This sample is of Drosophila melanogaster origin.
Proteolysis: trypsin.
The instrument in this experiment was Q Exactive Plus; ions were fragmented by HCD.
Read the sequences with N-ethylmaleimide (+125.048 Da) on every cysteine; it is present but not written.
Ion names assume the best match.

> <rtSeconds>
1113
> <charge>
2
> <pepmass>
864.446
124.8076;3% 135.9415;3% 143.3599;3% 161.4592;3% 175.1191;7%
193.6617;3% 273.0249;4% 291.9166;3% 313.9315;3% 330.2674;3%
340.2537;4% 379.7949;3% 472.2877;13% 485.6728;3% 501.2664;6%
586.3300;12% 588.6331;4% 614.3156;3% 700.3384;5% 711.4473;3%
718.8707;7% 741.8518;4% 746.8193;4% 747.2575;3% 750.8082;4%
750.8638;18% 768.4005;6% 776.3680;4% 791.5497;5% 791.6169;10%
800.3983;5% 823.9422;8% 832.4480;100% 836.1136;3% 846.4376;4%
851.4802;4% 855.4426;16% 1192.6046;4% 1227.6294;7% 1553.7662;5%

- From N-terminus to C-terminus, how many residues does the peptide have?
  The peptide is 15 residues long.

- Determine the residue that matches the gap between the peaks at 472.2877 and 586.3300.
  The observed gap, 114.0423, agrees with the residue mass of asparagine (N), 114.0429.

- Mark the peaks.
  m/z 175.12: y1
m/z 472.29: y4
m/z 586.33: y5
m/z 851.48: y7
m/z 1227.63: y10
m/z 614.32: y10^2
m/z 700.34: y12^2
m/z 750.86: y13^2
m/z 800.40: y14^2
m/z 501.27: b5
m/z 1553.77: b14
m/z 741.85: y13-18^2
m/z 768.40: y14-64^2
m/z 1192.60: b11-64
m/z 832.45: precursor-64^2
m/z 855.44: precursor-18^2

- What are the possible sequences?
  KVTGDM[Oxidation]QTHKNPSLR [0.99]

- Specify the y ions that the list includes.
  y1, y4, y5, y7, y10, y12, y13 and y14.

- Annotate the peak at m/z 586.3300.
  You are looking at y5 at m/z 586.3300, which corresponds to the last 5 residues (NPSLR), charge 1+.